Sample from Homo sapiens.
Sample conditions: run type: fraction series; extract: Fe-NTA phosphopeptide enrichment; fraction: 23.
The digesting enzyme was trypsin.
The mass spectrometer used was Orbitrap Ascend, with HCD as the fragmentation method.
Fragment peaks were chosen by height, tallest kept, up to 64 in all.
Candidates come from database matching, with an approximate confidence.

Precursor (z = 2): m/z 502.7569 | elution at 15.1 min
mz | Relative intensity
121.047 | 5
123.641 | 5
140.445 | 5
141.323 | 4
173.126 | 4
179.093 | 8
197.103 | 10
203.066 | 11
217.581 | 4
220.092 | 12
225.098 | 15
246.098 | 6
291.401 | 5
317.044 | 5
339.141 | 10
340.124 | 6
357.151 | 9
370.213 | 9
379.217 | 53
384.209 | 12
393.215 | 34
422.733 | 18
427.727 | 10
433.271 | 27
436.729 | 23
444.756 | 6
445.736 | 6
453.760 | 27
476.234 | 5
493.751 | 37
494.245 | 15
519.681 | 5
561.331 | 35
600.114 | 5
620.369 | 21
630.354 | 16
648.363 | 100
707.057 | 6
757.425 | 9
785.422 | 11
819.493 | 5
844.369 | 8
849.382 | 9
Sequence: [+304.2071]-QAGSHSN
How sure: very likely, 95%
PTMs: a TMTpro tag on the N-terminus | Chemical formula: C34[13C]7H66N12[15N]2O15 | Precursor error: -1.5 ppm | Intensity explained: 67% | Backbone bonds with an ion: 5 of 6 | Source protein: Receptor-type tyrosine-protein phosphatase alpha (PTPRA, P18433) | Location: 182-188 | Species: Homo sapiens | Neutral mass: 1003.499 Da | Cleavage: one end was not made by the enzyme | Order not shown by the fragments: A2-G3
Ions assigned:
internal SH-CO	197.103
y2-NH3	203.066
y2	220.092
internal SH	225.098
y3-H2O	339.141
y3-NH3	340.124
y3	357.151
b5-H2O++	384.209
b5++	393.215
b6-H2O++	427.727
b1	433.271
b6++	436.729
parent-H2O++	493.751
parent-NH3++	494.245
b3	561.331
a4	620.369
b4-H2O	630.354
b4	648.363
a5	757.425
b5	785.422